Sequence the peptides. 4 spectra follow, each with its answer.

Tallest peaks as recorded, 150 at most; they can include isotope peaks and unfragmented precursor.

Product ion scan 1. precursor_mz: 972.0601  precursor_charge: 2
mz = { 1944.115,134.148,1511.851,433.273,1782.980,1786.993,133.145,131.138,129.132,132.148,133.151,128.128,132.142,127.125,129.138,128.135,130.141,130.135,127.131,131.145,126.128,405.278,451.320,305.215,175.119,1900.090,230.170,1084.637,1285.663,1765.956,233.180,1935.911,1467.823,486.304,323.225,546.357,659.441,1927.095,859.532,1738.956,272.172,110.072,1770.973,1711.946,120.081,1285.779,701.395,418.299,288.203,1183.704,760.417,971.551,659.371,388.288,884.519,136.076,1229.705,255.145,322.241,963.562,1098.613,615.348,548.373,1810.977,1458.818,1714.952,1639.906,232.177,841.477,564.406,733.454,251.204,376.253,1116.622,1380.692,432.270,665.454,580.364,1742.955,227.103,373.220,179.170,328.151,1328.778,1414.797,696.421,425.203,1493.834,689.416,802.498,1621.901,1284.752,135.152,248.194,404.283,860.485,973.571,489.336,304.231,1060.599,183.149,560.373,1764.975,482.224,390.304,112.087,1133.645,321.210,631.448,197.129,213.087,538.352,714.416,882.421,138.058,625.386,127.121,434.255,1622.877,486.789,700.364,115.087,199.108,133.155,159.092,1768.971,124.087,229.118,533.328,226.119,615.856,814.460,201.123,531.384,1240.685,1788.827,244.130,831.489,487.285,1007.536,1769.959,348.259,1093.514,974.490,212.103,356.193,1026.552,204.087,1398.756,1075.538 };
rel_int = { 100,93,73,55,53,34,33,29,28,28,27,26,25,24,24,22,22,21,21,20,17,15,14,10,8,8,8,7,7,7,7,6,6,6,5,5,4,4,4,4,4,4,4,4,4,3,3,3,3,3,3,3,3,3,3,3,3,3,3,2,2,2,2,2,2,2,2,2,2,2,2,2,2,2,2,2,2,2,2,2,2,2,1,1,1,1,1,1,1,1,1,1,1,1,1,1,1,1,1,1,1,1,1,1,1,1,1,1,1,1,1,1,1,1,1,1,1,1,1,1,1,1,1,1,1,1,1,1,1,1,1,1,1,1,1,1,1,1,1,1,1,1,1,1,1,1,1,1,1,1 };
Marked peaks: 175.119 [y1 +R] | 272.172 [y2 +P] | 373.220 [y3 +T] | 486.304 [y4 +I] | 615.348 [y5 +E] | 714.416 [y6 +V] | 884.519 [y8 +GL] | 1084.637 [y10 +LS] | 1183.704 [y11 +V] | 1284.752 [y12 +T] | 433.273 [b1 +[+304.2071]-Q] | 659.371 [b3 +PE] | 760.417 [b4 +T] | 1116.622 [b8] | 1229.705 [b9 +L] | 1328.778 [b10 +V] | 255.145 [y2-NH3] | 356.193 [y3-NH3] | 434.255 [y8-NH3^2] | 1493.834 [y14-NH3] | 841.477 [b5-H2O] | 1098.613 [b8-H2O] | 405.278 [a1] | 328.151 [internal-PET] | 112.087 [immonium R-NH3] | 305.215 [whole tag] | 126.128 [tag reporter] | 127.121 [tag reporter] | 127.125 [tag reporter] | 127.131 [tag reporter] | 128.128 [tag reporter] | 128.135 [tag reporter] | 129.132 [tag reporter] | 129.138 [tag reporter] | 130.135 [tag reporter] | 130.141 [tag reporter] | 131.138 [tag reporter] | 131.145 [tag reporter] | 132.142 [tag reporter] | 132.148 [tag reporter] | 133.145 [tag reporter] | 133.151 [tag reporter] | 133.155 [tag reporter] | 134.148 [tag reporter] | 135.152 [tag reporter]
Possible sequences:
  [+304.2071]-QPETVLSGLVEITPR (prob. 0.99)
Share of listed intensity explained: 56%; From protein: Versican core protein (LOC103057662, A0A9F5IU45); Observed mass: 1942.106 Da

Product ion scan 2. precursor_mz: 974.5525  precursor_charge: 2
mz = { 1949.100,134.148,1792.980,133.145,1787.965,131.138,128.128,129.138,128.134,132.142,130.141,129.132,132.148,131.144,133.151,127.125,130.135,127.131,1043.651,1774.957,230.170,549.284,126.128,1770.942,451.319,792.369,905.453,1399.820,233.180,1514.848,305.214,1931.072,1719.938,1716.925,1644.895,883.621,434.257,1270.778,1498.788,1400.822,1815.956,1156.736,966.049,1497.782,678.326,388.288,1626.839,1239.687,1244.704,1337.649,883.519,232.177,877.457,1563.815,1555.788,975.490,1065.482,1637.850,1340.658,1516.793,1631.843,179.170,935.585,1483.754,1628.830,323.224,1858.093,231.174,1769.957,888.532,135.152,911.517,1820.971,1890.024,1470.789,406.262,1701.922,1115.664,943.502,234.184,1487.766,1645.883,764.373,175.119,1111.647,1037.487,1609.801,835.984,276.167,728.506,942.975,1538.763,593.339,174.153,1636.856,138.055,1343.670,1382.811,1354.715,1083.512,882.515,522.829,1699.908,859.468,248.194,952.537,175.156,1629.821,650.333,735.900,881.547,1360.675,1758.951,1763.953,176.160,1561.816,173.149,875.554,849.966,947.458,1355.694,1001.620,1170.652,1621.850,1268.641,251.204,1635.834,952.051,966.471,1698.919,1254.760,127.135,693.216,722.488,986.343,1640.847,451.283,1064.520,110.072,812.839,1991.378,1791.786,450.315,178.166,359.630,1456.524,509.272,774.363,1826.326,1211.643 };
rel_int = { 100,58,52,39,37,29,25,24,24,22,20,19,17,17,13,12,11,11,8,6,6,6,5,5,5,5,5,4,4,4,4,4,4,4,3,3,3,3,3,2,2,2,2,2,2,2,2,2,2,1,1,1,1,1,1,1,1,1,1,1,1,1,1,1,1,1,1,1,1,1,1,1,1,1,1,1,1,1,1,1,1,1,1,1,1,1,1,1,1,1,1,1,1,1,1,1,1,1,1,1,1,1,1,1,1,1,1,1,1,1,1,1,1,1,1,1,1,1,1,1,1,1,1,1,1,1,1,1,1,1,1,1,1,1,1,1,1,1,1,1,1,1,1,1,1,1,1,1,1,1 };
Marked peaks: 451.319 [y1 +K[+304.2071]] | 883.621 [y2 +K[+304.2071]] | 1043.651 [y3 +C[+57.0215]] | 1156.736 [y4 +I] | 1270.778 [y5 +N] | 1399.820 [y6 +E] | 1514.848 [y7 +D] | 434.257 [b1 +[+304.2071]-E] | 549.284 [b2 +D] | 678.326 [b3 +E] | 792.369 [b4 +N] | 905.453 [b5 +I] | 1065.482 [b6 +C[+57.0215]] | 1497.782 [b7 +K[+304.2071]] | 774.363 [b4-H2O] | 406.262 [a1] | 650.333 [a3] | 764.373 [a4] | 877.457 [a5] | 1037.487 [a6] | 305.214 [whole tag] | 126.128 [tag reporter] | 127.125 [tag reporter] | 127.131 [tag reporter] | 127.135 [tag reporter] | 128.128 [tag reporter] | 128.134 [tag reporter] | 129.132 [tag reporter] | 129.138 [tag reporter] | 130.135 [tag reporter] | 130.141 [tag reporter] | 131.138 [tag reporter] | 131.144 [tag reporter] | 132.142 [tag reporter] | 132.148 [tag reporter] | 133.145 [tag reporter] | 133.151 [tag reporter] | 134.148 [tag reporter] | 135.152 [tag reporter] | 1400.822 [y6 isotope] | 1498.788 [b7 isotope]
Possible sequences:
  [+304.2071]-EDENIC[+57.0215]K[+304.2071]K[+304.2071] (prob. 0.99)
Share of listed intensity explained: 59%; From protein: Complement C3 (C3, A0A9F2KVZ1); Observed mass: 1947.090 Da

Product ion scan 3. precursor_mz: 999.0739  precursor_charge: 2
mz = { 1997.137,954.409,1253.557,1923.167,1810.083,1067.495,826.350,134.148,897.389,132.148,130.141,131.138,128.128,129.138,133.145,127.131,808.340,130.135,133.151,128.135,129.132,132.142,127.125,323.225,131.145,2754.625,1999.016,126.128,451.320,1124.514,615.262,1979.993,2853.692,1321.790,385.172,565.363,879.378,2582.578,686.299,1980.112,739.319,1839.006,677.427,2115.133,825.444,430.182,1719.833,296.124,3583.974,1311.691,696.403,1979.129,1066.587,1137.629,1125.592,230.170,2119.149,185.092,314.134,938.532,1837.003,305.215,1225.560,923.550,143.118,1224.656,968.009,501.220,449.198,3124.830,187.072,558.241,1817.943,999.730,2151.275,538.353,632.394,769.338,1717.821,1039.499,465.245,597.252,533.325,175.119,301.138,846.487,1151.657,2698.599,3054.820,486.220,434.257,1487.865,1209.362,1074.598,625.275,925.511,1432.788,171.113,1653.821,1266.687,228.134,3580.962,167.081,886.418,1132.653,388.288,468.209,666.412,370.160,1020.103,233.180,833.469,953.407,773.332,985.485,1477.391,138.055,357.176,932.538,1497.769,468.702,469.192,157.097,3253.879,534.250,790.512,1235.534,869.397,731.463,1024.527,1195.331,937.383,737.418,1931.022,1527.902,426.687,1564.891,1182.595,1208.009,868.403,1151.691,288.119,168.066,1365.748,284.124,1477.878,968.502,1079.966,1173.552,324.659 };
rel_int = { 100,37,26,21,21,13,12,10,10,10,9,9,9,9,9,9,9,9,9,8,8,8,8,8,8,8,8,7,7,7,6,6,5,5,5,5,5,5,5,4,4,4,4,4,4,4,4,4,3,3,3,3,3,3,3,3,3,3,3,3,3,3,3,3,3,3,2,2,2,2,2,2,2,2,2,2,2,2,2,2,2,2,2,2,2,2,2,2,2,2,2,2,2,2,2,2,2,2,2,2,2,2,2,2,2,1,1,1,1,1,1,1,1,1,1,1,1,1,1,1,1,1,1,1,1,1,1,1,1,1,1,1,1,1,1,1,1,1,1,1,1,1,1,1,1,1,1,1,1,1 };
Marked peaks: 451.320 [y1 +K[+304.2071]] | 565.363 [y2 +N] | 923.550 [y6] | 1151.657 [y8 +LD] | 1266.687 [y9 +D] | 1365.748 [y10 +V] | 434.257 [b1 +[+304.2071]-E] | 533.325 [b2 +V] | 632.394 [b3 +V] | 731.463 [b4 +V] | 846.487 [b5 +D] | 1074.598 [b7 +LD] | 1432.788 [b11] | 1997.137 [p] | 305.215 [whole tag] | 126.128 [tag reporter] | 127.125 [tag reporter] | 127.131 [tag reporter] | 128.128 [tag reporter] | 128.135 [tag reporter] | 129.132 [tag reporter] | 129.138 [tag reporter] | 130.135 [tag reporter] | 130.141 [tag reporter] | 131.138 [tag reporter] | 131.145 [tag reporter] | 132.142 [tag reporter] | 132.148 [tag reporter] | 133.145 [tag reporter] | 133.151 [tag reporter] | 134.148 [tag reporter]
Possible sequences:
  [+304.2071]-EVVVDLDSSALNK[+304.2071] (prob. 0.90)
Share of listed intensity explained: 40%; From protein: Mitochondrial proton/calcium exchanger protein-like (LOC103055850, A0A9F5MYE3); Observed mass: 1996.133 Da

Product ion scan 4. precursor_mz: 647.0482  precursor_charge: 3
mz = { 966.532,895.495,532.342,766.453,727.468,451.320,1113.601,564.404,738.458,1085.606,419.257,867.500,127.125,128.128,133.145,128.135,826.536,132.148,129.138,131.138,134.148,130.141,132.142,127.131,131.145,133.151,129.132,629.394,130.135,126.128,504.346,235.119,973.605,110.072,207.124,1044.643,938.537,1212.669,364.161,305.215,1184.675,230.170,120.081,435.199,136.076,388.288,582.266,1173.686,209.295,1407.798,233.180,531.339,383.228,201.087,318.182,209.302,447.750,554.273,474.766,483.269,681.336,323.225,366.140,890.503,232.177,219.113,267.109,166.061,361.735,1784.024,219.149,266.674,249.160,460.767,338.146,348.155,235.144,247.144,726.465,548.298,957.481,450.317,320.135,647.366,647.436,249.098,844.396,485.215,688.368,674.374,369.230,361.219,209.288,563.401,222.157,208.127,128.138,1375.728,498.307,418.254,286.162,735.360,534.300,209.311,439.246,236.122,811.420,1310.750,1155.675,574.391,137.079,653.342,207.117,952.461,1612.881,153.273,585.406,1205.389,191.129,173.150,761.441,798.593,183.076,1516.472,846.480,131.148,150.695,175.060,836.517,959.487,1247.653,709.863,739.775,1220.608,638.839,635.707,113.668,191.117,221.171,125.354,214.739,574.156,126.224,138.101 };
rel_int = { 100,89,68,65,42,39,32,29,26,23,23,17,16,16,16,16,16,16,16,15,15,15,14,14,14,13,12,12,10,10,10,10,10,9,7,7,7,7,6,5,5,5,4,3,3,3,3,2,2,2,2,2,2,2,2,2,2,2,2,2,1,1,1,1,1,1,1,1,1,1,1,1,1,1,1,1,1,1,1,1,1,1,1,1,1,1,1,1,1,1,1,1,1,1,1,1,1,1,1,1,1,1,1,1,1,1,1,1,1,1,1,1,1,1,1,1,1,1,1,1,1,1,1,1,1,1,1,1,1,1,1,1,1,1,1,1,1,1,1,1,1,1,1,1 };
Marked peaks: 451.320 [y1 +K[+304.2071]] | 564.404 [y2 +L] | 727.468 [y3 +Y] | 826.536 [y4 +V] | 973.605 [y5 +F] | 1044.643 [y6 +A] | 1173.686 [y7 +E] | 1310.750 [y8 +H] | 1407.798 [y9 +P] | 419.257 [b1 +[+304.2071]-N] | 532.342 [b2 +I] | 629.394 [b3 +P] | 766.453 [b4 +H] | 895.495 [b5 +E] | 966.532 [b6 +A] | 1113.601 [b7 +F] | 1212.669 [b8 +V] | 1375.728 [b9 +Y] | 688.368 [b9^2] | 1155.675 [y7-H2O] | 439.246 [b5-H2O^2] | 474.766 [b6-H2O^2] | 548.298 [b7-H2O^2] | 504.346 [a2] | 738.458 [a4] | 867.500 [a5] | 938.537 [a6] | 1085.606 [a7] | 1184.675 [a8] | 183.076 [internal-EA-H2O] | 191.117 [internal-AF-CO] | 201.087 [internal-EA] | 207.124 [internal-PH-CO] | 219.113 [internal-AF] | 219.149 [internal-FV-CO] | 235.119 [internal-PH] | 247.144 [internal-FV] | 249.098 [internal-HE-H2O] | 267.109 [internal-HE] | 318.182 [internal-AFV] | 320.135 [internal-HEA-H2O] | 338.146 [internal-HEA] | 348.155 [internal-EAF] | 364.161 [internal-PHE] | 435.199 [internal-PHEA] | 485.215 [internal-HEAF] | 582.266 [internal-PHEAF] | 681.336 [internal-PHEAFV] | 110.072 [immonium H] | 120.081 [immonium F] | 136.076 [immonium Y] | 305.215 [whole tag] | 126.128 [tag reporter] | 127.125 [tag reporter] | 127.131 [tag reporter] | 128.128 [tag reporter] | 128.135 [tag reporter] | 128.138 [tag reporter] | 129.132 [tag reporter] | 129.138 [tag reporter] | 130.135 [tag reporter] | 130.141 [tag reporter] | 131.138 [tag reporter] | 131.145 [tag reporter] | 131.148 [tag reporter] | 132.142 [tag reporter] | 132.148 [tag reporter] | 133.145 [tag reporter] | 133.151 [tag reporter] | 134.148 [tag reporter] | 137.079 [immonium Y isotope] | 208.127 [internal-PH-CO isotope] | 236.122 [internal-PH isotope]
Possible sequences:
  [+304.2071]-NIPHEAFVYLK[+304.2071] (prob. 0.99)
Share of listed intensity explained: 94%; From protein: 4'-phosphopantetheine phosphatase (PANK4, A0A9F2KVL7); Observed mass: 1938.123 Da

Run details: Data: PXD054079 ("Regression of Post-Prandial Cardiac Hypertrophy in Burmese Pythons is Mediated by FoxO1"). Species: Python bivittatus. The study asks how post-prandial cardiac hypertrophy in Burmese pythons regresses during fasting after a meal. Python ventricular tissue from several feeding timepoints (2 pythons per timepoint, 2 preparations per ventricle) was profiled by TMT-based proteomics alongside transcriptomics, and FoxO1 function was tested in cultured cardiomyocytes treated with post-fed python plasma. The protease used was trypsin. Acquired on Q Exactive HF-X. These are deconvoluted peaks, so an ion of higher charge, the precursor included, can appear at its 1+ m/z.